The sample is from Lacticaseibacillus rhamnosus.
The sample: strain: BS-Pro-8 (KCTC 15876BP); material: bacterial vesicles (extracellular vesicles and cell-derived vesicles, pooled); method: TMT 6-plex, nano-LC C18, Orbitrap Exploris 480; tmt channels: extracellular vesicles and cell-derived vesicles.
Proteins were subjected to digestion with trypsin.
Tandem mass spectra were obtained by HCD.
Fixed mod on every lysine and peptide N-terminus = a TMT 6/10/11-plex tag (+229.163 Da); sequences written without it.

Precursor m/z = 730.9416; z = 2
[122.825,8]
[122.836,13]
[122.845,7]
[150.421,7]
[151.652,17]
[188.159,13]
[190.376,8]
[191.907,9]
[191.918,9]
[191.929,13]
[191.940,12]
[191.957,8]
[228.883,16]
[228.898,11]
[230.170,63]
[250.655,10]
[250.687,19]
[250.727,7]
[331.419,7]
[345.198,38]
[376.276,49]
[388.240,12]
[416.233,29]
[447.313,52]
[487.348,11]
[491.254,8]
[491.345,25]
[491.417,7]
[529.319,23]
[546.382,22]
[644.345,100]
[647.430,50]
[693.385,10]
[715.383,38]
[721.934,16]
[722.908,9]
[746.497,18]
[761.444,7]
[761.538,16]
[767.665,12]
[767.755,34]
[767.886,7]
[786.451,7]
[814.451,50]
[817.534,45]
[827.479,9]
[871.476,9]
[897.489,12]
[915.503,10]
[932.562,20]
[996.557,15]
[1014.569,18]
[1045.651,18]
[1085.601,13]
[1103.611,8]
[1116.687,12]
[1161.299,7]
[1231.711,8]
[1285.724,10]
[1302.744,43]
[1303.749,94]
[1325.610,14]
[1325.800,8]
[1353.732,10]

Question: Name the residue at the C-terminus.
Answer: Lysine [K].

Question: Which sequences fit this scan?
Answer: DALDAVTVAK
Confidence in the match: 0.99
Alternative assignments: none close

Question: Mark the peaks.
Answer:
376.276: y1
447.313: y2
546.382: y3
647.430: y4
746.497: y5
817.534: y6
932.562: y7
1045.651: y8
1116.687: y9
345.198: b1
416.233: b2
529.319: b3
644.345: b4
715.383: b5
814.451: b6
915.503: b7
1014.569: b8
1085.601: b9
897.489: b7-H2O
996.557: b8-H2O
388.240: a2
786.451: a6
721.934: precursor-H2O²⁺
230.170: intact tag

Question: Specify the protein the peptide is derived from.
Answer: CHAP domain-containing protein (E6L36_14775, A0A508YNS8), residues 153 to 162; number of other genes with the same peptide: 1.